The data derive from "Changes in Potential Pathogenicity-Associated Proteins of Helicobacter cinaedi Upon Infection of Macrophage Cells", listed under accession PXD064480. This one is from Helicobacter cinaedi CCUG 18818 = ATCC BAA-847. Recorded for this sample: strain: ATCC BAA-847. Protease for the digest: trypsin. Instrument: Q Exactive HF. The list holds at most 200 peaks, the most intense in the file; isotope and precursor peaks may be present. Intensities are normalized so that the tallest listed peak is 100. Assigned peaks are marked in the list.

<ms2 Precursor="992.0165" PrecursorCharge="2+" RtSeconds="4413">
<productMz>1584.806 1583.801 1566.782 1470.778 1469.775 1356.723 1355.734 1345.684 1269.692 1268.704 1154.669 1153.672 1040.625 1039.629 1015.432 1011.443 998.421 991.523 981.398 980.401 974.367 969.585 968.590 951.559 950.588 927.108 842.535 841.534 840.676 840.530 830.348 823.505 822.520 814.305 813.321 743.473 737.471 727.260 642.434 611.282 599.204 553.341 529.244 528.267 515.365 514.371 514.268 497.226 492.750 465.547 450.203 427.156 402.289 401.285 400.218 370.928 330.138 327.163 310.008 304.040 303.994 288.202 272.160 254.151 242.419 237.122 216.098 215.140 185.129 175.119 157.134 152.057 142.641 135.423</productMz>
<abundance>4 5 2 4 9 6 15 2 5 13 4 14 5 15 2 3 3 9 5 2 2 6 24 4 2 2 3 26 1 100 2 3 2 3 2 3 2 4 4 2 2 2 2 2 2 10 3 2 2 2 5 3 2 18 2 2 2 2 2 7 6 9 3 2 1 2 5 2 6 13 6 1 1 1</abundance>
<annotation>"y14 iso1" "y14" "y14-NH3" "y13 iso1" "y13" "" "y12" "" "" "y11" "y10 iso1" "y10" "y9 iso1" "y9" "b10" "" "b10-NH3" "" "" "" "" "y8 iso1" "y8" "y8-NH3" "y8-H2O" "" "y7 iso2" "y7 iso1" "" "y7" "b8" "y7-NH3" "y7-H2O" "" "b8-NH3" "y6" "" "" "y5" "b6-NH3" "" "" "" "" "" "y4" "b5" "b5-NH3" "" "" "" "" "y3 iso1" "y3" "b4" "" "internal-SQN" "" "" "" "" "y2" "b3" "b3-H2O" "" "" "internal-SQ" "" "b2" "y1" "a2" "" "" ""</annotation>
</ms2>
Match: ALSQNNSDNAQPTQIIIR (99%)
Molecular formula: C82H139N27O30
Share of listed intensity explained: 80%
Bond coverage: 16 of 17
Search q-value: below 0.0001
Order not shown by the fragments: A1-L2